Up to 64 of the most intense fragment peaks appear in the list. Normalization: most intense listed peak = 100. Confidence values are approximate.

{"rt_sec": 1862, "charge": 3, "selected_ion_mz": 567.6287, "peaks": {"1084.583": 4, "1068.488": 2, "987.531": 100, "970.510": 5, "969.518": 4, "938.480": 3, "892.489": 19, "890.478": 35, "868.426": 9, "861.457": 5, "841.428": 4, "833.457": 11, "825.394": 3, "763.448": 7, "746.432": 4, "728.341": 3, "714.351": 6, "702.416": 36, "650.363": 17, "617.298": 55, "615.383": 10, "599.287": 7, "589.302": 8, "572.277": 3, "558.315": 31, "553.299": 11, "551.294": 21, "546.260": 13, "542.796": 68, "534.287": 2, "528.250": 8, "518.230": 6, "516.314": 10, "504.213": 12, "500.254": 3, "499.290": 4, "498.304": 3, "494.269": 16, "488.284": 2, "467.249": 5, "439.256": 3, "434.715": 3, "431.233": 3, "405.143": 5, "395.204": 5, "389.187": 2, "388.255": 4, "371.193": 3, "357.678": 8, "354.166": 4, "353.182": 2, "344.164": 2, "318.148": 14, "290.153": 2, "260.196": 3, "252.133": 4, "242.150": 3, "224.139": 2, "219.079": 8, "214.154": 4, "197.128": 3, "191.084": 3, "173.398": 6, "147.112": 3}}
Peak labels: 987.531 [y9]; 542.796 [y10^2+]; 617.298 [b6]; 702.416 [y6]; 890.478 [y8]; 494.269 [y9^2+]; 318.148 [b3]; 546.260 [b5]; 553.299 [b6-CH4SO]; 833.457 [y7]; 516.314 [y4]; 615.383 [y5]; 868.426 [b9]; 528.250 [b5-H2O]; 589.302 [a6]; 219.079 [b2]; 599.287 [b6-H2O]; 714.351 [b7]; 970.510 [y9-NH3]; 499.290 [y4-NH3]; 1084.583 [y10]; 252.133 [int. PPG]; 969.518 [y9-H2O]; 388.255 [y3]; 431.233 [b4]; 147.112 [y1]; 191.084 [a2]; 260.196 [y2]; 498.304 [y4-H2O]; 534.287 [y10-NH3^2+]; 290.153 [a3]; 1068.488 [b11-H2O]
Peptide call: M(+15.99)AVLDAPPGMSVQQIK (99%)
Calculated monoisotopic mass: 1699.8637 Da; Mass error: +0.3 ppm; Bond coverage: 14 of 15; Protein match: Phage tail sheath protein (FEAC_28460, A0A0D8FR14); Protein positions: 285-300
Looks chimeric with: QLEIVGVGYR (2+), giving 242.150 [b2]; 371.193 [b3]; 395.204 [y3]; 551.294 [y5]; 650.363 [y6]; 763.448 [y7]; 892.489 [y8]

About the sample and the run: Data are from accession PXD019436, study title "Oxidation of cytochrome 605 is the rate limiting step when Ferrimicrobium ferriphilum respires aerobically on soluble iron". Sample source (organism): Ferrimicrobium acidiphilum DSM 19497. Sample details: run type: fraction series; strain: DSM 19497; material: cells; fraction: basic reverse phase fraction 09. The protease used was trypsin. Data were collected with HCD fragmentation on Orbitrap Fusion.